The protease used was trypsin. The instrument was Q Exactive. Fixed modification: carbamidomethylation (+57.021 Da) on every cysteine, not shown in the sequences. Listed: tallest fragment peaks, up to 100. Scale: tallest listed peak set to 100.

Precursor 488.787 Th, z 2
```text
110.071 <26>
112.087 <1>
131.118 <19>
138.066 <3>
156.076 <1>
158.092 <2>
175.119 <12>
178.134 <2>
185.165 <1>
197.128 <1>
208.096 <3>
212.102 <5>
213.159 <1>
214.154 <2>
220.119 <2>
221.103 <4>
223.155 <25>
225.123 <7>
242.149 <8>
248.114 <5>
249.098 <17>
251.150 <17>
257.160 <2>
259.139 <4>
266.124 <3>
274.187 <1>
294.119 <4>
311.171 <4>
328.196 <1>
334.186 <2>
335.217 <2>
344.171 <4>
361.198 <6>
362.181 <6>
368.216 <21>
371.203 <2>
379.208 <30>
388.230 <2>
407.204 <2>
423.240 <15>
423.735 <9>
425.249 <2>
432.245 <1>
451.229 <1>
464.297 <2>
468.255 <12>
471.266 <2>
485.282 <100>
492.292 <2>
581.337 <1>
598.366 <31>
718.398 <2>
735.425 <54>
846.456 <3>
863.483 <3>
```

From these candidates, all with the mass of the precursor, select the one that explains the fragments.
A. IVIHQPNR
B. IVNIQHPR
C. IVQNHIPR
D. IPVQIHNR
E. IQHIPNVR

IQHIPNVR (E).

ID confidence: 0.99
Assignments:
  175.119 y1
  274.187 y2
  388.230 y3
  485.282 y4
  598.366 y5
  735.425 y6
  368.216 y6++
  863.483 y7
  432.245 y7++
  242.149 b2
  379.208 b3
  492.292 b4
  158.092 y1-NH3
  257.160 y2-NH3
  371.203 y3-NH3
  468.255 y4-NH3
  581.337 y5-NH3
  718.398 y6-NH3
  846.456 y7-NH3
  423.735 y7-NH3++
  225.123 b2-NH3
  361.198 b3-H2O
  362.181 b3-NH3
  214.154 a2
  464.297 a4
  212.102 int(PN)
  223.155 int(HI-CO)
  251.150 int(HI)
  266.124 int(QH)
  311.171 int(PNV)
  110.071 immonium H
  112.087 immonium R-NH3